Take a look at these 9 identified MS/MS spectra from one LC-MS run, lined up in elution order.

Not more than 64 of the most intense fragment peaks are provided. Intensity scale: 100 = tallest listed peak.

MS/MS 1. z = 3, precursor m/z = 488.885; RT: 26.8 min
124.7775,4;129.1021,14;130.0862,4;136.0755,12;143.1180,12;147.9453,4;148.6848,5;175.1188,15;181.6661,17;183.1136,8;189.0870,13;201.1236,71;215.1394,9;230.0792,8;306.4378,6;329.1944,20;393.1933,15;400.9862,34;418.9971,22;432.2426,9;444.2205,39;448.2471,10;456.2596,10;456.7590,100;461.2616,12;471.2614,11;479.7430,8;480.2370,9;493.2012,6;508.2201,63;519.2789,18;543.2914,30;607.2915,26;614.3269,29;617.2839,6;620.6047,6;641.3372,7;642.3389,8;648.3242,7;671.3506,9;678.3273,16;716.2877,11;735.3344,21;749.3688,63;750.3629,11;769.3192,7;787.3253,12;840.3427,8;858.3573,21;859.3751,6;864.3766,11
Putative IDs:
1) GDKEGGDGAAVDAM[+15.9949]R	probable
Calculated mass: 1463.6311 Da
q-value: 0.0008
Protein: Fructose-1,6-bisphosphatase class 2 (glpX, P9WN21)
Fragment matches:
124.7775,4 (n/a);129.1021,14 (n/a);130.0862,4 (n/a);136.0755,12 (n/a);143.1180,12 (n/a);147.9453,4 (n/a);148.6848,5 (n/a);175.1188,15 (y1);181.6661,17 (n/a);183.1136,8 (n/a);189.0870,13 (n/a);201.1236,71 (n/a);215.1394,9 (n/a);230.0792,8 (GGD internal);306.4378,6 (n/a);329.1944,20 (y3-CH4SO);393.1933,15 (y3);400.9862,34 (n/a);418.9971,22 (n/a);432.2426,9 (n/a);444.2205,39 (y4-CH4SO);448.2471,10 (n/a);456.2596,10 (n/a);456.7590,100 (n/a);461.2616,12 (n/a);471.2614,11 (n/a);479.7430,8 (n/a);480.2370,9 (n/a);493.2012,6 (n/a);508.2201,63 (y4);519.2789,18 (n/a);543.2914,30 (y5-CH4SO);607.2915,26 (y5);614.3269,29 (y6-CH4SO);617.2839,6 (n/a);620.6047,6 (n/a);641.3372,7 (n/a);642.3389,8 (n/a);648.3242,7 (n/a);671.3506,9 (n/a);678.3273,16 (y6);716.2877,11 (b8);735.3344,21 (n/a);749.3688,63 (y7);750.3629,11 (n/a);769.3192,7 (b9-H2O);787.3253,12 (b9);840.3427,8 (n/a);858.3573,21 (b10);859.3751,6 (n/a);864.3766,11 (n/a)

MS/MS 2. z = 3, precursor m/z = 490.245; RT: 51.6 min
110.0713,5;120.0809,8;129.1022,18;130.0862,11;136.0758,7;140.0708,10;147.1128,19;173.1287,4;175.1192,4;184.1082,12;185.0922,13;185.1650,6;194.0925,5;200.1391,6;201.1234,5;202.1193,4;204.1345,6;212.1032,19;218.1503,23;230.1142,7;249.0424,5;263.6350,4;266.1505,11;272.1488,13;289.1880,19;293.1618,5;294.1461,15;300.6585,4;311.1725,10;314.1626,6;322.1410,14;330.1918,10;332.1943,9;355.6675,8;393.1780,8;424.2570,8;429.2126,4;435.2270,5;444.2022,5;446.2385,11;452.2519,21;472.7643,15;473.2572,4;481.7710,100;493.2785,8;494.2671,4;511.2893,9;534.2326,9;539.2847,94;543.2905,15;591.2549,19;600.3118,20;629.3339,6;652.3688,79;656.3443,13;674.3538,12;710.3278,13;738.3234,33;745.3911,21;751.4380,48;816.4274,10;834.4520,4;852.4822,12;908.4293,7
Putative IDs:
1) EGEVHGFLGPNGAGK	probable
Calculated mass: 1467.7106 Da
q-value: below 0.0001
Protein: Multidrug efflux system ATP-binding protein Rv1218c (Rv1218c, O86311)
Fragment matches:
110.0713,5 (immonium H);120.0809,8 (immonium F);129.1022,18 (y1-H2O);130.0862,11 (y1-NH3);136.0758,7 (n/a);140.0708,10 (n/a);147.1128,19 (y1);173.1287,4 (n/a);175.1192,4 (n/a);184.1082,12 (n/a);185.0922,13 (n/a);185.1650,6 (n/a);194.0925,5 (n/a);200.1391,6 (n/a);201.1234,5 (n/a);202.1193,4 (n/a);204.1345,6 (y2);212.1032,19 (n/a);218.1503,23 (n/a);230.1142,7 (n/a);249.0424,5 (n/a);263.6350,4 (y6-NH3++);266.1505,11 (n/a);272.1488,13 (y6++);289.1880,19 (n/a);293.1618,5 (n/a);294.1461,15 (n/a);300.6585,4 (y7++);311.1725,10 (n/a);314.1626,6 (n/a);322.1410,14 (n/a);330.1918,10 (n/a);332.1943,9 (y4);355.6675,8 (n/a);393.1780,8 (n/a);424.2570,8 (n/a);429.2126,4 (y5-NH3);435.2270,5 (n/a);444.2022,5 (n/a);446.2385,11 (y5);452.2519,21 (n/a);472.7643,15 (n/a);473.2572,4 (n/a);481.7710,100 (n/a);493.2785,8 (n/a);494.2671,4 (n/a);511.2893,9 (n/a);534.2326,9 (b5-H2O);539.2847,94 (n/a);543.2905,15 (y6);591.2549,19 (b6-H2O);600.3118,20 (y7);629.3339,6 (n/a);652.3688,79 (n/a);656.3443,13 (n/a);674.3538,12 (n/a);710.3278,13 (n/a);738.3234,33 (b7-H2O);745.3911,21 (n/a);751.4380,48 (n/a);816.4274,10 (n/a);834.4520,4 (n/a);852.4822,12 (n/a);908.4293,7 (b9-H2O)
Likely co-fragmented peptide: QTVLSYAAK (2+), giving y2 218.1503, b2 230.1142, y3 289.1880, y4 452.2519, y5 539.2847, y6 652.3688, y7 751.4380, y8 852.4822

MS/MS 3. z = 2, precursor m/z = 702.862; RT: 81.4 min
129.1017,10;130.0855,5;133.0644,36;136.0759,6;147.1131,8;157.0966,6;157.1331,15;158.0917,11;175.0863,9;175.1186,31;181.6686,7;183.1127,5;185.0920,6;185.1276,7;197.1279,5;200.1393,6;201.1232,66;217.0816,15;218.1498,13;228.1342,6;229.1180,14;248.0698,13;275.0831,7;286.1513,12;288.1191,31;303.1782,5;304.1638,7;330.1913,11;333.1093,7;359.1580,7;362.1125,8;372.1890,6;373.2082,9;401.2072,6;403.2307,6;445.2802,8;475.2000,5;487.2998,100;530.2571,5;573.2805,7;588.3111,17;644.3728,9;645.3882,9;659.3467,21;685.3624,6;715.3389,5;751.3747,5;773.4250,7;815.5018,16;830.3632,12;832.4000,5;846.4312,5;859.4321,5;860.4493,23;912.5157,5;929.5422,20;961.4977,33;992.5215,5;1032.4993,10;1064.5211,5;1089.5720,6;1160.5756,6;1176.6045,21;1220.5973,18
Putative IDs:
1) DISC[+57.0215]NLGSLNIAK	secure
Calculated mass: 1403.7079 Da
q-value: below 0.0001
Protein: Ribonucleoside-diphosphate reductase subunit alpha (nrdE, P9WH75)
Fragment matches:
129.1017,10 (y1-H2O);130.0855,5 (y1-NH3);133.0644,36 (n/a);136.0759,6 (n/a);147.1131,8 (y1);157.0966,6 (n/a);157.1331,15 (n/a);158.0917,11 (n/a);175.0863,9 (n/a);175.1186,31 (n/a);181.6686,7 (n/a);183.1127,5 (n/a);185.0920,6 (n/a);185.1276,7 (n/a);197.1279,5 (n/a);200.1393,6 (y2-H2O);201.1232,66 (a2);217.0816,15 (n/a);218.1498,13 (y2);228.1342,6 (n/a);229.1180,14 (b2);248.0698,13 (n/a);275.0831,7 (n/a);286.1513,12 (n/a);288.1191,31 (n/a);303.1782,5 (n/a);304.1638,7 (n/a);330.1913,11 (n/a);333.1093,7 (n/a);359.1580,7 (n/a);362.1125,8 (SC[+57.0215]N internal);372.1890,6 (NLGS internal);373.2082,9 (n/a);401.2072,6 (n/a);403.2307,6 (n/a);445.2802,8 (y4);475.2000,5 (ISC[+57.0215]N internal);487.2998,100 (n/a);530.2571,5 (n/a);573.2805,7 (n/a);588.3111,17 (n/a);644.3728,9 (n/a);645.3882,9 (y6);659.3467,21 (n/a);685.3624,6 (n/a);715.3389,5 (n/a);751.3747,5 (n/a);773.4250,7 (n/a);815.5018,16 (y8);830.3632,12 (n/a);832.4000,5 (n/a);846.4312,5 (n/a);859.4321,5 (n/a);860.4493,23 (n/a);912.5157,5 (y9-NH3);929.5422,20 (y9);961.4977,33 (n/a);992.5215,5 (n/a);1032.4993,10 (n/a);1064.5211,5 (n/a);1089.5720,6 (y10);1160.5756,6 (n/a);1176.6045,21 (y11);1220.5973,18 (n/a)

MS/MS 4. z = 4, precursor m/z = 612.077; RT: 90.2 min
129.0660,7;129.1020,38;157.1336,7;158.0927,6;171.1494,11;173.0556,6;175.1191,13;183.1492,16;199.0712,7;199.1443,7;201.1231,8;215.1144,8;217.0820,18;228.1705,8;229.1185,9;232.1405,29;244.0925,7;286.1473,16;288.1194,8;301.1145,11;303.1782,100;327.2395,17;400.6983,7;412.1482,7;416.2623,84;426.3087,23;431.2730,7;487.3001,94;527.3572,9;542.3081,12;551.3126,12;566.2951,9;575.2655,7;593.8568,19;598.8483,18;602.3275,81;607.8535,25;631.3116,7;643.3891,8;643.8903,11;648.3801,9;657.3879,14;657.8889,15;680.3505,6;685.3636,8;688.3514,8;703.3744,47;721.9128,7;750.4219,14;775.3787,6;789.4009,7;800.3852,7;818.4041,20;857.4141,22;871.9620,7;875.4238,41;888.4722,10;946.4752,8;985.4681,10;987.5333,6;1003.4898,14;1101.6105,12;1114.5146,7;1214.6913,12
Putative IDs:
1) KVVVTKDETTIVEGAGDTDAIAGR	secure
Calculated mass: 2444.2758 Da
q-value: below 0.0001
Protein: Chaperonin GroEL 2 (groEL2, P9WPE7)
Fragment matches:
129.0660,7 (GA internal);129.1020,38 (n/a);157.1336,7 (n/a);158.0927,6 (y1-NH3);171.1494,11 (VV-CO internal);173.0556,6 (GD internal);175.1191,13 (y1);183.1492,16 (n/a);199.0712,7 (DT-H2O internal);199.1443,7 (VV internal);201.1231,8 (VT internal);215.1144,8 (y2-NH3);217.0820,18 (DT internal);228.1705,8 (b2);229.1185,9 (VE internal);232.1405,29 (y2);244.0925,7 (AGD internal);286.1473,16 (n/a);288.1194,8 (TDA internal);301.1145,11 (GAGD internal);303.1782,100 (y3);327.2395,17 (b3);400.6983,7 (y8-H2O++);412.1482,7 (n/a);416.2623,84 (y4);426.3087,23 (b4);431.2730,7 (n/a);487.3001,94 (y5);527.3572,9 (b5);542.3081,12 (b10-H2O++);551.3126,12 (b10++);566.2951,9 (n/a);575.2655,7 (n/a);593.8568,19 (n/a);598.8483,18 (b11-H2O++);602.3275,81 (y6);607.8535,25 (b11++);631.3116,7 (n/a);643.3891,8 (n/a);643.8903,11 (n/a);648.3801,9 (b12-H2O++);657.3879,14 (b12++);657.8889,15 (b12++ M+1);680.3505,6 (n/a);685.3636,8 (y7-H2O);688.3514,8 (n/a);703.3744,47 (y7);721.9128,7 (b13++);750.4219,14 (b14++);775.3787,6 (n/a);789.4009,7 (n/a);800.3852,7 (y8-H2O);818.4041,20 (y8);857.4141,22 (y9-H2O);871.9620,7 (b17++);875.4238,41 (y9);888.4722,10 (n/a);946.4752,8 (n/a);985.4681,10 (y11-H2O);987.5333,6 (n/a);1003.4898,14 (y11);1101.6105,12 (b10);1114.5146,7 (y12-H2O);1214.6913,12 (b11)

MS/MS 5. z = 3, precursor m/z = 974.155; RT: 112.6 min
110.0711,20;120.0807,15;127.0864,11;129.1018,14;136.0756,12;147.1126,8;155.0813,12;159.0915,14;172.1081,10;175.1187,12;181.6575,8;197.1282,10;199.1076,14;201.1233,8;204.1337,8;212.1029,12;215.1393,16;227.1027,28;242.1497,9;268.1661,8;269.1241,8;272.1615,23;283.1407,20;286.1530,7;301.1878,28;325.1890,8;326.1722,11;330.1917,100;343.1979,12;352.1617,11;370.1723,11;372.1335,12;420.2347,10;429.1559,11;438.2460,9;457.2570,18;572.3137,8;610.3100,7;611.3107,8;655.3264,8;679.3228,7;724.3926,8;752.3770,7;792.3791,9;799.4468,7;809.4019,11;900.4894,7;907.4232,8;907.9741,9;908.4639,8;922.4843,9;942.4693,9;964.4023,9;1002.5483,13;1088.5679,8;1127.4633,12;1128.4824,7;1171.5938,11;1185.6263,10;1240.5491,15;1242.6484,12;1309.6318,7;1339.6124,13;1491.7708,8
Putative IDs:
1) WFDTNYHYLVPEIGPSTTFTLHPGK	probable
Calculated mass: 2919.4232 Da
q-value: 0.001
Protein: 5-methyltetrahydropteroyltriglutamate--homocysteine methyltransferase (metE, P9WK07)
Fragment matches:
110.0711,20 (immonium H);120.0807,15 (immonium F);127.0864,11 (n/a);129.1018,14 (y1-H2O);136.0756,12 (immonium Y);147.1126,8 (y1);155.0813,12 (n/a);159.0915,14 (immonium W);172.1081,10 (n/a);175.1187,12 (n/a);181.6575,8 (n/a);197.1282,10 (n/a);199.1076,14 (n/a);201.1233,8 (n/a);204.1337,8 (y2);212.1029,12 (n/a);215.1393,16 (n/a);227.1027,28 (n/a);242.1497,9 (n/a);268.1661,8 (IGP internal);269.1241,8 (n/a);272.1615,23 (n/a);283.1407,20 (n/a);286.1530,7 (n/a);301.1878,28 (y3);325.1890,8 (n/a);326.1722,11 (VPE internal);330.1917,100 (n/a);343.1979,12 (n/a);352.1617,11 (n/a);370.1723,11 (n/a);372.1335,12 (n/a);420.2347,10 (y4-H2O);429.1559,11 (n/a);438.2460,9 (y4);457.2570,18 (n/a);572.3137,8 (n/a);610.3100,7 (n/a);611.3107,8 (n/a);655.3264,8 (n/a);679.3228,7 (n/a);724.3926,8 (n/a);752.3770,7 (n/a);792.3791,9 (n/a);799.4468,7 (y7);809.4019,11 (n/a);900.4894,7 (y8);907.4232,8 (n/a);907.9741,9 (n/a);908.4639,8 (n/a);922.4843,9 (n/a);942.4693,9 (n/a);964.4023,9 (b7);1002.5483,13 (n/a);1088.5679,8 (y10);1127.4633,12 (b8);1128.4824,7 (n/a);1171.5938,11 (n/a);1185.6263,10 (y11);1240.5491,15 (b9);1242.6484,12 (y12);1309.6318,7 (n/a);1339.6124,13 (b10);1491.7708,8 (n/a)

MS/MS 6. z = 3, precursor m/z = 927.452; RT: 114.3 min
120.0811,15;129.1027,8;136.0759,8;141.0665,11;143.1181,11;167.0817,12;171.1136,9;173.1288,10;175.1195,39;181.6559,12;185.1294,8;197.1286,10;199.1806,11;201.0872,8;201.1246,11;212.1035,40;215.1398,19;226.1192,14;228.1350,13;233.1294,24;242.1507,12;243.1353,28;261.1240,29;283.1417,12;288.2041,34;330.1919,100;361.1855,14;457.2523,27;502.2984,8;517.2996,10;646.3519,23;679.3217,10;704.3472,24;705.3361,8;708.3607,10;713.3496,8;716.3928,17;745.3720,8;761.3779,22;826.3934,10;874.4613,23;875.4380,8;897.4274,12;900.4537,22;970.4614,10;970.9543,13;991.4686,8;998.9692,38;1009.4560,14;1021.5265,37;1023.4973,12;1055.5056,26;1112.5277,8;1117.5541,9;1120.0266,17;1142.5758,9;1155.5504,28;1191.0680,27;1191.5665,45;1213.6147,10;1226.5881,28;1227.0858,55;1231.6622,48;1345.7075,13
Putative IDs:
1) GTAVAAAELGFAAGADRIEGC[+57.0215]LFGNGER	probable
Calculated mass: 2779.3348 Da
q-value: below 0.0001
Protein: 2-isopropylmalate synthase (leuA, P9WQB3)
Fragment matches:
120.0811,15 (immonium F);129.1027,8 (n/a);136.0759,8 (n/a);141.0665,11 (b2-H2O);143.1181,11 (n/a);167.0817,12 (n/a);171.1136,9 (n/a);173.1288,10 (n/a);175.1195,39 (y1);181.6559,12 (n/a);185.1294,8 (n/a);197.1286,10 (n/a);199.1806,11 (n/a);201.0872,8 (n/a);201.1246,11 (n/a);212.1035,40 (b3-H2O);215.1398,19 (n/a);226.1192,14 (n/a);228.1350,13 (n/a);233.1294,24 (n/a);242.1507,12 (AVA internal);243.1353,28 (n/a);261.1240,29 (n/a);283.1417,12 (n/a);288.2041,34 (n/a);330.1919,100 (n/a);361.1855,14 (y3);457.2523,27 (n/a);502.2984,8 (n/a);517.2996,10 (n/a);646.3519,23 (n/a);679.3217,10 (y6);704.3472,24 (y12++);705.3361,8 (n/a);708.3607,10 (n/a);713.3496,8 (n/a);716.3928,17 (n/a);745.3720,8 (n/a);761.3779,22 (n/a);826.3934,10 (n/a);874.4613,23 (n/a);875.4380,8 (n/a);897.4274,12 (n/a);900.4537,22 (n/a);970.4614,10 (y18++);970.9543,13 (y18++ M+1);991.4686,8 (n/a);998.9692,38 (y19++);1009.4560,14 (y9);1021.5265,37 (n/a);1023.4973,12 (n/a);1055.5056,26 (y20++);1112.5277,8 (n/a);1117.5541,9 (n/a);1120.0266,17 (y21++);1142.5758,9 (n/a);1155.5504,28 (y22++);1191.0680,27 (y23++);1191.5665,45 (y23++ M+1);1213.6147,10 (n/a);1226.5881,28 (y24++);1227.0858,55 (y24++ M+1);1231.6622,48 (n/a);1345.7075,13 (n/a)
Likely co-fragmented peptide: IELSSSQSTSINLPYITVDADKNPLFLDEQLTR (4+), giving b2 243.1353, y5 646.3519, b7 745.3720, y6 761.3779, y7 874.4613, y8 1021.5265, y10 1231.6622, y11 1345.7075

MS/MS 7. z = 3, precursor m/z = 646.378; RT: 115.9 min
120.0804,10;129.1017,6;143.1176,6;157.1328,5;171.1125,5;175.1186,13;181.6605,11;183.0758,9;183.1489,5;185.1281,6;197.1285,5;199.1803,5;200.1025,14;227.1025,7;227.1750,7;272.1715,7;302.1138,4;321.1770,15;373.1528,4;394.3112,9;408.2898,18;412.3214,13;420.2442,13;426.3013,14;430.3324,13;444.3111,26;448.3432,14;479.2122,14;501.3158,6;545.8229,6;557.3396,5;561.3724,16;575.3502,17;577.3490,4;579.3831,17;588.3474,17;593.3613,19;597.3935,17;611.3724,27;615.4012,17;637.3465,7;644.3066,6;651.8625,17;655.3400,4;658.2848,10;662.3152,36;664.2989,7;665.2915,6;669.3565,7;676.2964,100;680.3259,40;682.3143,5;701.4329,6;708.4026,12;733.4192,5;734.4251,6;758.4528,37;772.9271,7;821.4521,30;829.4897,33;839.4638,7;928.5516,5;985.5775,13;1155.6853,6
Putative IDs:
1) AQVADALLGLGVAGLSINVR	secure
Calculated mass: 1936.1106 Da
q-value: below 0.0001
Protein: Uncharacterized protein (Rv1874, O07755)
Fragment matches:
120.0804,10 (n/a);129.1017,6 (n/a);143.1176,6 (n/a);157.1328,5 (n/a);171.1125,5 (n/a);175.1186,13 (y1);181.6605,11 (n/a);183.0758,9 (b2-NH3);183.1489,5 (n/a);185.1281,6 (n/a);197.1285,5 (n/a);199.1803,5 (n/a);200.1025,14 (b2);227.1025,7 (n/a);227.1750,7 (n/a);272.1715,7 (n/a);302.1138,4 (n/a);321.1770,15 (n/a);373.1528,4 (n/a);394.3112,9 (n/a);408.2898,18 (n/a);412.3214,13 (n/a);420.2442,13 (n/a);426.3013,14 (n/a);430.3324,13 (n/a);444.3111,26 (n/a);448.3432,14 (n/a);479.2122,14 (n/a);501.3158,6 (y4);545.8229,6 (n/a);557.3396,5 (n/a);561.3724,16 (n/a);575.3502,17 (n/a);577.3490,4 (n/a);579.3831,17 (n/a);588.3474,17 (y5);593.3613,19 (n/a);597.3935,17 (n/a);611.3724,27 (n/a);615.4012,17 (n/a);637.3465,7 (n/a);644.3066,6 (n/a);651.8625,17 (n/a);655.3400,4 (n/a);658.2848,10 (n/a);662.3152,36 (n/a);664.2989,7 (n/a);665.2915,6 (n/a);669.3565,7 (b7);676.2964,100 (n/a);680.3259,40 (n/a);682.3143,5 (n/a);701.4329,6 (y6);708.4026,12 (n/a);733.4192,5 (n/a);734.4251,6 (n/a);758.4528,37 (y7);772.9271,7 (n/a);821.4521,30 (b9-H2O);829.4897,33 (y8);839.4638,7 (b9);928.5516,5 (y9);985.5775,13 (y10);1155.6853,6 (y12)

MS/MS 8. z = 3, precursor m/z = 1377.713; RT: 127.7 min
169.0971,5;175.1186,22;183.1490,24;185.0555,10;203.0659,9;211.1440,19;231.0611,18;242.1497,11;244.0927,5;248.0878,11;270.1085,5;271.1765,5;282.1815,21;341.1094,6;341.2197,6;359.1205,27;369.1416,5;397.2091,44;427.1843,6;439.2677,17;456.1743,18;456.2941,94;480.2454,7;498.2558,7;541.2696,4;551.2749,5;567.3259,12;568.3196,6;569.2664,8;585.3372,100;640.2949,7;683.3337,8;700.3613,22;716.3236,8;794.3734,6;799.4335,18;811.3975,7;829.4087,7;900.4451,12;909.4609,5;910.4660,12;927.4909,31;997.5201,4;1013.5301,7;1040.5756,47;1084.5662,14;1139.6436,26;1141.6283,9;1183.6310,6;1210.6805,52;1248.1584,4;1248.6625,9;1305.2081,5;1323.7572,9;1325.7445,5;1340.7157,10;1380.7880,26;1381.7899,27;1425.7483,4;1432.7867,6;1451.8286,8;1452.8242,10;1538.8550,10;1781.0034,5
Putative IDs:
1) DDQPLADTANQVALAIRDETVDLQSAGIAVIQVDEPALR	secure
Calculated mass: 4130.1131 Da
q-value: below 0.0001
Protein: 5-methyltetrahydropteroyltriglutamate--homocysteine methyltransferase (metE, P9WK07)
Fragment matches:
169.0971,5 (PA internal);175.1186,22 (y1);183.1490,24 (PL-CO internal);185.0555,10 (n/a);203.0659,9 (a2);211.1440,19 (PL internal);231.0611,18 (b2);242.1497,11 (LQ internal);244.0927,5 (DQ internal);248.0878,11 (n/a);270.1085,5 (n/a);271.1765,5 (y2-NH3);282.1815,21 (PLA internal);341.1094,6 (b3-H2O);341.2197,6 (VIQ internal);359.1205,27 (b3);369.1416,5 (n/a);397.2091,44 (PLAD internal);427.1843,6 (n/a);439.2677,17 (y4-NH3);456.1743,18 (b4);456.2941,94 (y4);480.2454,7 (n/a);498.2558,7 (PLADT internal);541.2696,4 (n/a);551.2749,5 (n/a);567.3259,12 (y5-H2O);568.3196,6 (n/a);569.2664,8 (n/a);585.3372,100 (y5);640.2949,7 (b6);683.3337,8 (y6-NH3);700.3613,22 (y6);716.3236,8 (n/a);794.3734,6 (n/a);799.4335,18 (y7);811.3975,7 (n/a);829.4087,7 (n/a);900.4451,12 (n/a);909.4609,5 (n/a);910.4660,12 (y8-NH3);927.4909,31 (y8);997.5201,4 (n/a);1013.5301,7 (n/a);1040.5756,47 (y9);1084.5662,14 (n/a);1139.6436,26 (y10);1141.6283,9 (n/a);1183.6310,6 (n/a);1210.6805,52 (y11);1248.1584,4 (y23++);1248.6625,9 (y23++ M+1);1305.2081,5 (n/a);1323.7572,9 (y12);1325.7445,5 (n/a);1340.7157,10 (n/a);1380.7880,26 (y13);1381.7899,27 (y13 M+1);1425.7483,4 (n/a);1432.7867,6 (n/a);1451.8286,8 (y14);1452.8242,10 (y14 M+1);1538.8550,10 (y15);1781.0034,5 (n/a)

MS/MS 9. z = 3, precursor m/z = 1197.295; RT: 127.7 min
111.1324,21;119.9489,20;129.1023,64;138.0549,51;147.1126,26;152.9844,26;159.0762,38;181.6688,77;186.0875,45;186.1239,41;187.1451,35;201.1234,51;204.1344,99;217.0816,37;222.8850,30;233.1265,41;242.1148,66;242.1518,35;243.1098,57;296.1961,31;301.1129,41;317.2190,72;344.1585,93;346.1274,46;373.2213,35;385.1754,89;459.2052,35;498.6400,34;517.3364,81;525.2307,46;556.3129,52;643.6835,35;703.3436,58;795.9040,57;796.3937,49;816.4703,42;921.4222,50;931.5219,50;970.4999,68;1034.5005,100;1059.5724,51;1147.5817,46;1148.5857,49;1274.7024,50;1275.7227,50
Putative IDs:
1) KAM[+15.9949]LQDM[+15.9949]AILTGGQVISEEVGLTLENADLSLLGK	probable
Calculated mass: 3588.8631 Da
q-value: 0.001
Protein: Chaperonin GroEL 2 (groEL2, P9WPE7)
Fragment matches:
111.1324,21 (n/a);119.9489,20 (n/a);129.1023,64 (y1-H2O);138.0549,51 (n/a);147.1126,26 (y1);152.9844,26 (n/a);159.0762,38 (n/a);181.6688,77 (n/a);186.0875,45 (n/a);186.1239,41 (y2-H2O);187.1451,35 (n/a);201.1234,51 (n/a);204.1344,99 (y2);217.0816,37 (n/a);222.8850,30 (n/a);233.1265,41 (n/a);242.1148,66 (n/a);242.1518,35 (n/a);243.1098,57 (GGQ internal);296.1961,31 (n/a);301.1129,41 (NAD internal);317.2190,72 (y3);344.1585,93 (TGGQ internal);346.1274,46 (SEE internal);373.2213,35 (y7++);385.1754,89 (n/a);459.2052,35 (ISEE internal);498.6400,34 (n/a);517.3364,81 (y5);525.2307,46 (n/a);556.3129,52 (n/a);643.6835,35 (n/a);703.3436,58 (b6);795.9040,57 (n/a);796.3937,49 (n/a);816.4703,42 (y8);921.4222,50 (b8);931.5219,50 (n/a);970.4999,68 (b9-CH4SO);1034.5005,100 (b9);1059.5724,51 (y10);1147.5817,46 (b10);1148.5857,49 (b10 M+1);1274.7024,50 (n/a);1275.7227,50 (n/a)

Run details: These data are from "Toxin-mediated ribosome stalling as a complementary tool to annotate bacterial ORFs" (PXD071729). The material is from Mycobacterium tuberculosis H37Rv. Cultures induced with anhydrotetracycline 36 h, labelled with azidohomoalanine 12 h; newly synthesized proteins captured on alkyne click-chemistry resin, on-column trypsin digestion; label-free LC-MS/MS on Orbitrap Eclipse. Cleaved with trypsin. MS/MS acquired on Orbitrap Eclipse.